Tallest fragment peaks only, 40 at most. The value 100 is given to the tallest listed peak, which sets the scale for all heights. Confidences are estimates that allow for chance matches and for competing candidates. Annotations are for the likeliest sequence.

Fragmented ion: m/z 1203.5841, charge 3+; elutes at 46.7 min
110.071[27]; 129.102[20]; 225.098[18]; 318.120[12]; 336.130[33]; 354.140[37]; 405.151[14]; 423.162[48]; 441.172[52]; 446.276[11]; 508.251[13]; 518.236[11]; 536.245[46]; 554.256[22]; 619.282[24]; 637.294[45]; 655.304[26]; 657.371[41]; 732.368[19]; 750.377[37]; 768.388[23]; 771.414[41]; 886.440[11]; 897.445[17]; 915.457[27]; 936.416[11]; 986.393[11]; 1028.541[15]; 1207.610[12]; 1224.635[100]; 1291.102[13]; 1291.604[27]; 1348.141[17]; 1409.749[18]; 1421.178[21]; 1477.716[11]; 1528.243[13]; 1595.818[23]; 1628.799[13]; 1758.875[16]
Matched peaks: 446.276 = y3; 657.371 = y5; 771.414 = y6; 886.440 = y7; 1224.635 = y10; 1409.749 = y12; 1595.818 = y14; 1758.875 = y15; 1291.102 = y22++; 1421.178 = y24++; 1477.716 = y25++; 1528.243 = y26++; 354.140 = b3; 441.172 = b4; 554.256 = b5; 655.304 = b6; 768.388 = b7; 915.457 = b8; 1028.541 = b9; 129.102 = y1-H2O; 1207.610 = y10-NH3; 336.130 = b3-H2O; 423.162 = b4-H2O; 536.245 = b5-H2O; 637.294 = b6-H2O; 750.377 = b7-H2O; 897.445 = b8-H2O; 225.098 = int(SH); 110.071 = immonium H; 1291.604 = y22++ isotope
Peptide candidates:
1. ESHSITIFIGEDDKMFYGEGKPQLDNPNWLK	very high
Mods: none | Mass error: +0.3 ppm | Share of listed intensity explained: 86% | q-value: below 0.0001 | Neutral mass: 3607.730 Da | Order taken from the database: E1-H3, G10-F16, G18-E19, G20-K21, P22-L24, P27-N28, W29-K31

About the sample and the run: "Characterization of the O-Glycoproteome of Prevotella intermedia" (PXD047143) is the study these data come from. The analysed material came from Prevotella intermedia ATCC 25611 = DSM 20706. Proteins were proteolysed with trypsin. Mass spectrometer: Orbitrap Fusion Lumos.